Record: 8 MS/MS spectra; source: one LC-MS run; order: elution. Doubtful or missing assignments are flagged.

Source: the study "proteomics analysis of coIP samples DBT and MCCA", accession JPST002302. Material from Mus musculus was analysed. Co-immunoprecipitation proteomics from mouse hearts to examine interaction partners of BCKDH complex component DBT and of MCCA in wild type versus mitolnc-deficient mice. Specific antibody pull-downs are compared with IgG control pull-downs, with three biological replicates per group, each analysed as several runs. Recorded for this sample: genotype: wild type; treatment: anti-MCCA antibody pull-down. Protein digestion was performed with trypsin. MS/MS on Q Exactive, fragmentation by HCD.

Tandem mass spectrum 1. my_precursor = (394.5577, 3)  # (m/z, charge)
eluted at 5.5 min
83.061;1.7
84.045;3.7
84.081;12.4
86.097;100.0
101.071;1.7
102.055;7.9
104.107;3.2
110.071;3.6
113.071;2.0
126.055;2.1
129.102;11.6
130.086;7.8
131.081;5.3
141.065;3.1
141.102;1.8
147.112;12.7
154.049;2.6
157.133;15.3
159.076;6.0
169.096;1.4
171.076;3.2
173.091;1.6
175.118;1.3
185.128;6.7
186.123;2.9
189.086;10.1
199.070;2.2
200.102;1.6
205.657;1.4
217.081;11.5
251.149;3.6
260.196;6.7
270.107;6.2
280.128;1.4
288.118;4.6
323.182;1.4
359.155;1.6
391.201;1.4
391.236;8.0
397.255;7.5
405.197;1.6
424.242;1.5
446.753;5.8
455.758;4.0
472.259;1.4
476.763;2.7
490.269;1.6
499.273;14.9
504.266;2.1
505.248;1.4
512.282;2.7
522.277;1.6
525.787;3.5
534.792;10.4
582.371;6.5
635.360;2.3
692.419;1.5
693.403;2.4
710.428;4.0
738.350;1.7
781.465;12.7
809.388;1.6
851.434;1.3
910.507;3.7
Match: IASEAQK[Carbamidomethyl]HLK - 75%
Ion assignments: {"imm E-H2O": 84.045, "imm K-NH3": 84.081, "imm L/I": 86.097, "imm Q": 101.071, "imm E": 102.055, "imm H": 110.071, "y1-H2O": 129.102, "y1-NH3": 130.086, "int AS-CO": 131.081, "int AS-H2O": 141.065, "y1": 147.112, "a2": 157.133, "int AS": 159.076, "b2": 185.128, "int SE-CO": 189.086, "int SE-H2O": 199.070, "int AQ": 200.102, "int SE": 217.081, "int HL": 251.149, "y2": 260.196, "int ASE-H2O": 270.107, "int ASE": 288.118, "int K[Carbamidomethyl]H": 323.182, "int ASEA": 359.155, "y6^2+": 391.236, "y3": 397.255, "y7-H2O^2+": 446.753, "y7^2+": 455.758, "y8-H2O^2+": 490.269, "y8^2+": 499.273, "int AQK[Carbamidomethyl]H": 522.277, "y9-H2O^2+": 525.787, "y9^2+": 534.792, "y4": 582.371, "y5-NH3": 693.403, "y5": 710.428, "y6": 781.465, "y7": 910.507}

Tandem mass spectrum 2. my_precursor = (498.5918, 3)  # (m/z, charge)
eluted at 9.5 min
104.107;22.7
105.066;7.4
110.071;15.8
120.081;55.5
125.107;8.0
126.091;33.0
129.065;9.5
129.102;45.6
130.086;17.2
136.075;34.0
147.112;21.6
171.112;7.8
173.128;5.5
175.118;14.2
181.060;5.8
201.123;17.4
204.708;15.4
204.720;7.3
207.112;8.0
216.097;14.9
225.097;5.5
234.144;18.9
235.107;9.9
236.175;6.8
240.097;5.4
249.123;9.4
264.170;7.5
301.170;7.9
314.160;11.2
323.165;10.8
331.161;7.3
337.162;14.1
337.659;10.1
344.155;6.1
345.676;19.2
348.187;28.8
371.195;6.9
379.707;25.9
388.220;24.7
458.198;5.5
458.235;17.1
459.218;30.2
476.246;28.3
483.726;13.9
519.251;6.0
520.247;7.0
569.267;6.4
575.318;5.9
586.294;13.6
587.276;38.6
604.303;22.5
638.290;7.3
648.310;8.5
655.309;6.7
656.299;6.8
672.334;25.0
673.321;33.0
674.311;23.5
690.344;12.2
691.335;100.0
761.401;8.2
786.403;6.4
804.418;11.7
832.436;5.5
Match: [Acetyl]-KKEFDISQQNSK - 70% / K[Acetyl]KEFDISQQNSK - 15%
Same sequence; the site is what is uncertain.
Ion assignments, assuming the first: {"imm F": 120.081, "y1-H2O": 129.102, "y1-NH3": 130.086, "y1": 147.112, "b1": 171.112, "int IS-CO": 173.128, "int IS": 201.123, "int SQ": 216.097, "y2": 234.144, "y3-NH3": 331.161, "b5-NH3^2+": 337.162, "y6-NH3^2+": 337.659, "int SQQ": 344.155, "b5^2+": 345.676, "y3": 348.187, "int SQQN": 458.198, "y4-H2O": 458.235, "y4-NH3": 459.218, "y4": 476.246, "b4": 575.318, "y5-H2O": 586.294, "y5-NH3": 587.276, "y5": 604.303, "b5-H2O": 672.334, "b5-NH3": 673.321, "y6-NH3": 674.311, "b5": 690.344, "y6": 691.335, "b6-NH3": 786.403, "y7": 804.418}

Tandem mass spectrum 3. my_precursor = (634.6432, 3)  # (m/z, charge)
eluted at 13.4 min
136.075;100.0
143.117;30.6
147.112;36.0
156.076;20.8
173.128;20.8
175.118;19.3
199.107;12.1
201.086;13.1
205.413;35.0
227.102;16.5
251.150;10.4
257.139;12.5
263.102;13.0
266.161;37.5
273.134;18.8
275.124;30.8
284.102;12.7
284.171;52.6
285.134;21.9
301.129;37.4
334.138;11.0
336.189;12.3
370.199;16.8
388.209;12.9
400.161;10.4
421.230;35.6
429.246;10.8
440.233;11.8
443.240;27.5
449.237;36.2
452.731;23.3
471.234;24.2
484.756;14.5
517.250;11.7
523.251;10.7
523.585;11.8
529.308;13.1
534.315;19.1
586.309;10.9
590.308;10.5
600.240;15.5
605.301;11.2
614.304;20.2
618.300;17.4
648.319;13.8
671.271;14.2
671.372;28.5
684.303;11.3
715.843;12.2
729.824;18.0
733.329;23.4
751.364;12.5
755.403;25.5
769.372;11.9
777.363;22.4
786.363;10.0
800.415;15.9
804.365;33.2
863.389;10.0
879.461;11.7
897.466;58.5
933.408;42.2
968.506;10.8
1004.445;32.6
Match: GLYHFDAEAPEHLHHK selected as M+1 - 99%
Backbone bonds with an ion: 13 of 15
Ion assignments: {"imm Y": 136.075, "a2": 143.117, "y1": 147.112, "int PE-CO": 199.107, "int AE": 201.086, "int PE": 227.102, "int HL": 251.150, "int HF-CO": 257.139, "int FD": 263.102, "y2-H2O": 266.161, "int YH-CO": 273.134, "int HH": 275.124, "y2": 284.171, "int HF": 285.134, "int YH": 301.129, "int FDA": 334.138, "y5^2+": 336.189, "int HLH": 388.209, "int HFD": 400.161, "y3": 421.230, "y7-H2O^2+": 440.233, "a4": 443.240, "y7^2+": 449.237, "b4": 471.234, "y8^2+": 484.756, "int EHLH": 517.250, "y13^3+": 523.251, "y13^3+ isotope": 523.585, "y4": 534.315, "a5": 590.308, "int PEHLH": 614.304, "b5": 618.300, "y5": 671.372, "b12^2+": 684.303, "y12^2+": 715.843, "b6": 733.329, "int PEHLHH": 751.364, "y6": 800.415, "b7": 804.365, "y7-H2O": 879.461, "y7": 897.466, "b8": 933.408, "y8": 968.506, "b9": 1004.445}

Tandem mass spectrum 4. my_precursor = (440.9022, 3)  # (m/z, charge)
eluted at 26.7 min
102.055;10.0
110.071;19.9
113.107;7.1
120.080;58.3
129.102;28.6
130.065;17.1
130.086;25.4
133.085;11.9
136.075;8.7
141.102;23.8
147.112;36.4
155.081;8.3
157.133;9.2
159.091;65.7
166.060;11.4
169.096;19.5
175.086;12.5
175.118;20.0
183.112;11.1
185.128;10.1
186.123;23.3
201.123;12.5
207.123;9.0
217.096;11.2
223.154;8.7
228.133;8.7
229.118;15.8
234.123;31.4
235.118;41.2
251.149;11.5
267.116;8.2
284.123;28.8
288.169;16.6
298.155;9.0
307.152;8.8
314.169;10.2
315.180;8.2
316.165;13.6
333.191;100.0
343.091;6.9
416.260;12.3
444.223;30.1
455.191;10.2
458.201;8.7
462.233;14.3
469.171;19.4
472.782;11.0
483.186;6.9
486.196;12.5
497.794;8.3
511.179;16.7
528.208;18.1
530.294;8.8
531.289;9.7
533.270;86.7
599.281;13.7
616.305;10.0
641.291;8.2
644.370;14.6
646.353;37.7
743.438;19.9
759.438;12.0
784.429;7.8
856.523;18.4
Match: NFDK[Carbamidomethyl]ILAEWK - 75%
Ion assignments: {"imm E": 102.055, "imm F": 120.080, "y1-H2O": 129.102, "y1-NH3": 130.086, "y1": 147.112, "int LA-CO": 157.133, "imm W": 159.091, "int LA": 185.128, "a2": 234.123, "int LAE": 314.169, "y2-H2O": 315.180, "y2-NH3": 316.165, "y2": 333.191, "y3-H2O": 444.223, "y3": 462.233, "y7^2+": 472.782, "y8^2+": 530.294, "y4": 533.270, "y5": 646.353, "y6": 759.438}

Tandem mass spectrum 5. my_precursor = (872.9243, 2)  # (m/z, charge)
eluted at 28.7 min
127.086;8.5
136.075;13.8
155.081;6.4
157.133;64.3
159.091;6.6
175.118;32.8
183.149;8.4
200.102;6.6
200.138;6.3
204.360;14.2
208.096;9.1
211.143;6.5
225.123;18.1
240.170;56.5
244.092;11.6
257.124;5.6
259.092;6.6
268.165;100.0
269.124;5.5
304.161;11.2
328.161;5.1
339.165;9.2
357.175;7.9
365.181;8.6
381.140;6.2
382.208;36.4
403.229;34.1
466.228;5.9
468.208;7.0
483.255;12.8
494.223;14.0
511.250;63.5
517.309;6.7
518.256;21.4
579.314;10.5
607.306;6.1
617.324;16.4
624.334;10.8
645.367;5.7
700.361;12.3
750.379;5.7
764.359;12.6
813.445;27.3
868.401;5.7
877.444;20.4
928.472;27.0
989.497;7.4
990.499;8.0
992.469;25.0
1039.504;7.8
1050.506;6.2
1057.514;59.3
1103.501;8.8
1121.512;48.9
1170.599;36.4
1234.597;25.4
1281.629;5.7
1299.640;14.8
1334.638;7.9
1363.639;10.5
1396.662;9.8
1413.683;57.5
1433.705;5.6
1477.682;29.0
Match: [Delta:H(2)C(2)]-LQNEIEDLM[Oxidation]VDVER - 85%
Backbone bonds with an ion: 12 of 13
Ion assignments: {"y1": 175.118, "a2": 240.170, "int NE": 244.092, "b2": 268.165, "y2": 304.161, "int NEI-H2O": 339.165, "int NEI": 357.175, "b3-NH3": 365.181, "b3": 382.208, "y3": 403.229, "a4": 483.255, "b4-NH3": 494.223, "b4": 511.250, "y4": 518.256, "b5-NH3": 607.306, "y5": 617.324, "b5": 624.334, "y6-CH4SO": 700.361, "y6": 764.359, "y7-CH4SO": 813.445, "b7": 868.401, "y7": 877.444, "y8-CH4SO": 928.472, "y8": 992.469, "y9-CH4SO": 1057.514, "y9-H2O": 1103.501, "y9": 1121.512, "y10-CH4SO": 1170.599, "y10": 1234.597, "y11-CH4SO": 1299.640, "y11": 1363.639, "y12-CH4SO": 1413.683, "y12": 1477.682}

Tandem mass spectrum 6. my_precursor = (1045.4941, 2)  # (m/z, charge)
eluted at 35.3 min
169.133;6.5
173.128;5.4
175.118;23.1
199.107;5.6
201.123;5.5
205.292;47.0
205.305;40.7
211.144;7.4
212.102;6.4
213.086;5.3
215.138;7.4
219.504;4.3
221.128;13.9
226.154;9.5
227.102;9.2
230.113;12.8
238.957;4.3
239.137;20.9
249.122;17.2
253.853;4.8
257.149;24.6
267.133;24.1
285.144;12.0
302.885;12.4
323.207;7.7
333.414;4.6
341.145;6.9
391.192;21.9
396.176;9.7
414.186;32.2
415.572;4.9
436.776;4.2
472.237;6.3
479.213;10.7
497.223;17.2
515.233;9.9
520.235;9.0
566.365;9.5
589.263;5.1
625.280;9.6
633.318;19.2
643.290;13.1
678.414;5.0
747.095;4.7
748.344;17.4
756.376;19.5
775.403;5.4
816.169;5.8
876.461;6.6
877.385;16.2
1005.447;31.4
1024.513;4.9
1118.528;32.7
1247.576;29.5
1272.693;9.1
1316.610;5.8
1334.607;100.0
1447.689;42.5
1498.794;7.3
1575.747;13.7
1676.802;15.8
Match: [Acetyl]-ELETQISELQEDLESER - 75%
Ion assignments: {"int IS-CO": 173.128, "y1": 175.118, "int IS": 201.123, "int TQ-H2O": 212.102, "int TQ": 230.113, "a2": 257.149, "b2-H2O": 267.133, "b2": 285.144, "y3": 391.192, "b3-H2O": 396.176, "b3": 414.186, "int LETQ": 472.237, "b4-H2O": 497.223, "b4": 515.233, "y4": 520.235, "b5-H2O": 625.280, "y5": 633.318, "b5": 643.290, "y6": 748.344, "b6": 756.376, "y7": 877.385, "y8": 1005.447, "y9": 1118.528, "y10": 1247.576, "y11": 1334.607, "y12": 1447.689, "y13": 1575.747, "y14": 1676.802}

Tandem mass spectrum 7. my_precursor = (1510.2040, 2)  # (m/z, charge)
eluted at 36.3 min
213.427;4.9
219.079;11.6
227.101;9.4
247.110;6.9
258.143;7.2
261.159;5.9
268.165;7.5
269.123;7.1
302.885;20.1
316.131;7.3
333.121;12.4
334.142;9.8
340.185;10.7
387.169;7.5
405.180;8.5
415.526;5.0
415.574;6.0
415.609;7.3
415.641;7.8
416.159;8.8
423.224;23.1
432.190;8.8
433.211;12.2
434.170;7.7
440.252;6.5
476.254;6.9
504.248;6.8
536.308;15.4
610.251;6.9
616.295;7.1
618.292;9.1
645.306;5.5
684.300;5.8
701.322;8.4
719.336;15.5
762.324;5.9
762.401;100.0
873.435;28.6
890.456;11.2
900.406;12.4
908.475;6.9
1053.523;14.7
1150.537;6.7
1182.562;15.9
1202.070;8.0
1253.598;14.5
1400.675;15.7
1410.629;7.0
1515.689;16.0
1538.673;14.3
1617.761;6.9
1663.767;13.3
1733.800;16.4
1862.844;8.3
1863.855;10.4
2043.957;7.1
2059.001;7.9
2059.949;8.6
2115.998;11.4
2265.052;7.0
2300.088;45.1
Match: VSVM[Oxidation]ANTPSGPVEAFDFAEYQPELFEK selected as M+1 - 98%
Backbone bonds with an ion: 16 of 26
Ion assignments: {"int M[Oxidation]A": 219.079, "int PE": 227.101, "int VM[Oxidation]": 247.110, "y2-H2O": 258.143, "int LF": 261.159, "b3-H2O": 268.165, "int SVM[Oxidation]-H2O": 316.131, "int M[Oxidation]AN": 333.121, "int SVM[Oxidation]": 334.142, "int PEL": 340.185, "int SVM[Oxidation]A": 405.180, "y3": 423.224, "int VM[Oxidation]AN": 432.190, "b4": 433.211, "int M[Oxidation]ANT": 434.170, "b5-CH4SO": 440.252, "a5": 476.254, "b5": 504.248, "y4": 536.308, "int PELFE": 616.295, "b6": 618.292, "b7-H2O": 701.322, "b7": 719.336, "y6": 762.401, "y7-NH3": 873.435, "y7": 890.456, "y8": 1053.523, "y20^2+": 1150.537, "y9": 1182.562, "y10": 1253.598, "y11": 1400.675, "y12": 1515.689, "y14": 1733.800, "y15": 1862.844, "y15 isotope": 1863.855, "y18": 2115.998, "y20": 2300.088}

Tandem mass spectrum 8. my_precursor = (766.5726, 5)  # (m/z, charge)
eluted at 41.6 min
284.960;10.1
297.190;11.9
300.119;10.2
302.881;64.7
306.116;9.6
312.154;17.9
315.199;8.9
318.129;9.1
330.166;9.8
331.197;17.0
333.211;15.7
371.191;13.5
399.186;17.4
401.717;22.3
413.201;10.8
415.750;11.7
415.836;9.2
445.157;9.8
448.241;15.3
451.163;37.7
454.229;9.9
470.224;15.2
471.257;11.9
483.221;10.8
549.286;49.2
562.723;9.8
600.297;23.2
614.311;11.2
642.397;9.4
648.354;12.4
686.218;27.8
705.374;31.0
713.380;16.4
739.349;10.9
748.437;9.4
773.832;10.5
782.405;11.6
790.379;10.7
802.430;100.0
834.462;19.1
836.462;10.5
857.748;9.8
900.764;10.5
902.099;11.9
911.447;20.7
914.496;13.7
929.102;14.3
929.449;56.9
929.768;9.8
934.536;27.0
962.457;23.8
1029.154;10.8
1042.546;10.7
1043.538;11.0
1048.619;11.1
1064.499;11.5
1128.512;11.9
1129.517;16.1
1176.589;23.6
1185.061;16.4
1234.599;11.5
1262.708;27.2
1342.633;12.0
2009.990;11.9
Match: VGSVQELSELSETVLETLHDAM[Oxidation]HETLC[Carbamidomethyl]PGVTDVSK selected as M+2 - 85%
Backbone bonds with an ion: 16 of 34
Ion assignments: {"int SET-H2O": 300.119, "int ELS-H2O": 312.154, "y3-H2O": 315.199, "int SET": 318.129, "int ELS": 330.166, "y3": 333.211, "int QEL": 371.191, "y8^2+": 401.717, "y4": 448.241, "b5-NH3": 454.229, "int PGVTD": 470.224, "b5": 471.257, "y5": 549.286, "b6": 600.297, "y6": 648.354, "y7": 705.374, "b7": 713.380, "b8-H2O": 782.405, "y21^3+": 790.379, "y8": 802.430, "b9-H2O": 911.447, "y25^3+": 929.102, "b9": 929.449, "y9": 962.457, "b10": 1042.546, "y20^2+": 1128.512, "y11": 1176.589, "y21^2+": 1185.061, "y22^2+": 1234.599, "b13-NH3": 1342.633}